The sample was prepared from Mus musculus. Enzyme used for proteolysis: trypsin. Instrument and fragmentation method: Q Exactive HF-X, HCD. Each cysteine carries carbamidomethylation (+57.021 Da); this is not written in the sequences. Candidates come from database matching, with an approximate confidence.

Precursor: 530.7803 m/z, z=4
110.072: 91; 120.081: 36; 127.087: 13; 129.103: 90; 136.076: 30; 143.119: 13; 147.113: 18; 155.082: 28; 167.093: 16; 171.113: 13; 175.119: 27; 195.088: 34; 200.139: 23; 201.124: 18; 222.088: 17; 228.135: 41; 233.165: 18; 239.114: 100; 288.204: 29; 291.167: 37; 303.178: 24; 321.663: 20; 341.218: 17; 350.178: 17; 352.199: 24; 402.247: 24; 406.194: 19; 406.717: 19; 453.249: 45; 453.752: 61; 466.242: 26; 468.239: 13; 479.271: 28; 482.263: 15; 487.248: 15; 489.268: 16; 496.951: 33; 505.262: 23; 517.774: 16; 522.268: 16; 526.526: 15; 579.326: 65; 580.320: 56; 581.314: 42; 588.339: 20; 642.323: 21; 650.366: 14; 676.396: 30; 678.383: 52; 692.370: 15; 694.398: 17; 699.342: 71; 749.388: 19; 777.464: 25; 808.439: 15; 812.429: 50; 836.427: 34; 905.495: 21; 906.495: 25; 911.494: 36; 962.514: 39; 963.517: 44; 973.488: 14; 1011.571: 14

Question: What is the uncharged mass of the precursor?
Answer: Multiplying (m/z − 1.00728) by 4 gives a neutral mass of 2119.092 Da.

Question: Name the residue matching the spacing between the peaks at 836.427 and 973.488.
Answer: Between the peaks lies a gap of 137.061, matching histidine (H), for which the residue mass is 137.059.

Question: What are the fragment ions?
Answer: imm. H = 110.072, y13-NH3^2 = 699.342, internal VGA = 228.135, imm. F = 120.081, y8 = 836.427, b4 = 479.271, y1 = 175.119, y4 = 402.247, y3 = 303.178, y7 = 749.388, b9^2 = 517.774, y9^2 = 487.248, prec-NH3^4 = 526.526, y9 = 973.488, b8^2 = 468.239

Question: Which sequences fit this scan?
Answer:
1) KNVHINDNVLHSAFEVGAR - 0.99

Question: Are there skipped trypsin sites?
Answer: 1 in total, after K1.

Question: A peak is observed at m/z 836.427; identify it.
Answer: The identity of the m/z 836.427 peak is y8: the last 8 residues (SAFEVGAR), charge 1+.